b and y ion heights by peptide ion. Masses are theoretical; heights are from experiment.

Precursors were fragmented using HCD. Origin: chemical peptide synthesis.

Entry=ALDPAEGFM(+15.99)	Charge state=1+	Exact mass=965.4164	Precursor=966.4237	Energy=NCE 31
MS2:
  166.053: 75.98 = y1
  300.155: 14.00 = b3
  313.122: 35.01 = y2
  370.143: 20.00 = y3
  468.245: 14.00 = b5
  499.186: 22.00 = y4
  570.223: 6.00 = y5
  597.288: 34.01 = b6
  654.309: 20.00 = b7
  667.276: 100.00 = y6
  782.303: 8.00 = y7
  801.378: 21.00 = b8
//

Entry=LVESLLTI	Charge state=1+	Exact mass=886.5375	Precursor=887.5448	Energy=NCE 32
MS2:
  213.160: 87.50 = b2
  233.150: 23.75 = y2
  342.202: 50.00 = b3
  429.234: 100.00 = b4
  542.318: 58.74 = b5
  655.403: 15.00 = b6
  756.450: 13.75 = b7
//

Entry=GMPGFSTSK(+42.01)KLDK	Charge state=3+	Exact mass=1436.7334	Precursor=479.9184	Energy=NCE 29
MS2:
  147.113: 10.67 = y1
  189.069: 9.33 = b2
  262.140: 5.33 = y2
  375.224: 5.33 = y3
  380.732: 1.33 = y6 2+
  431.256: 4.00 = y7 2+
  474.772: 9.33 = y8 2+
  503.319: 4.00 = y4
  548.306: 12.00 = y9 2+
  576.817: 34.67 = y10 2+
  625.343: 100.00 = y11 2+
  673.424: 4.00 = y5
  760.456: 6.67 = y6
  861.504: 5.33 = y7
  948.536: 12.00 = y8
  1095.604: 4.00 = y9
  1152.626: 5.33 = y10
//

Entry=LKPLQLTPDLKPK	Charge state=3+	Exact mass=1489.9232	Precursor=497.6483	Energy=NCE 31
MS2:
  147.113: 4.00 = y1
  242.186: 15.00 = b2
  244.166: 15.00 = y2
  290.694: 18.99 = b5 2+
  339.239: 2.00 = b3
  347.237: 6.00 = b6 2+
  349.216: 52.00 = y6 2+
  372.261: 5.00 = y3
  397.760: 12.00 = b7 2+
  399.740: 8.00 = y7 2+
  452.323: 7.00 = b4
  485.345: 18.01 = y4
  580.382: 34.01 = b5
  600.372: 11.00 = y5
  625.379: 9.00 = y11 2+
  672.916: 1.00 = b12 2+
  693.466: 27.00 = b6
  697.424: 100.00 = y6
  794.513: 6.00 = b7
  798.472: 12.00 = y7
  911.556: 6.00 = y8
  1039.615: 1.00 = y9
//